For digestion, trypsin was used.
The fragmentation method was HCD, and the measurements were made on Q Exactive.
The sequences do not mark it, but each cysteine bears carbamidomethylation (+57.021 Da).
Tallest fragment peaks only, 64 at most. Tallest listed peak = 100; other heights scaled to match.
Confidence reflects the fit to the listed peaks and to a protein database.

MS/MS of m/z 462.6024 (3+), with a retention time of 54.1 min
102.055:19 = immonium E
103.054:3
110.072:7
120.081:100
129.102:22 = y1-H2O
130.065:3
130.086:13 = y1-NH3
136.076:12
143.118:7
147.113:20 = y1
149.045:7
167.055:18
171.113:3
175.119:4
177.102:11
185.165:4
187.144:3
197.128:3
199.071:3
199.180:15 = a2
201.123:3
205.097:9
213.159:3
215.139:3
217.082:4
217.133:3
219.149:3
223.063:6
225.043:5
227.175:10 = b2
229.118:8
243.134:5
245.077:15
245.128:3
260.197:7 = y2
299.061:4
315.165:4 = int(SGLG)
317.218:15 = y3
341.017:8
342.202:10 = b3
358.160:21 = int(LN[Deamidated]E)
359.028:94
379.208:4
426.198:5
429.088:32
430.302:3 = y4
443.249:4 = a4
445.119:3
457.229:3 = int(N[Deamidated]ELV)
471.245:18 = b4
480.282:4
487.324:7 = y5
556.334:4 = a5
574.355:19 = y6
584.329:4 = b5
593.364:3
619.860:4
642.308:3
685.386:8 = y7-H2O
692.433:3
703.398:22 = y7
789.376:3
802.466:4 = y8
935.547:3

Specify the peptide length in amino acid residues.
It has 13 residues.

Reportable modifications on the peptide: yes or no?
Yes, the peptide bears deamidation on N3.

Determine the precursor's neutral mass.
1384.785 Da, which is the difference m/z − 1.00728 multiplied by 3.

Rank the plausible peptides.
1) LLN[Deamidated]ELVESGLGIK, probability 0.98

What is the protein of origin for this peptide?
Phosphoenolpyruvate carboxykinase [GTP] (pckG, L7VR03, Thermoclostridium stercorarium), residues 41 to 53.

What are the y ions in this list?
y1, y2, y3, y4, y5, y6, y7 and y8.

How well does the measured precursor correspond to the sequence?
The theoretical value, m/z 462.6011, yields a relative error of +2.9 ppm.

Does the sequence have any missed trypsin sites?
No site was missed.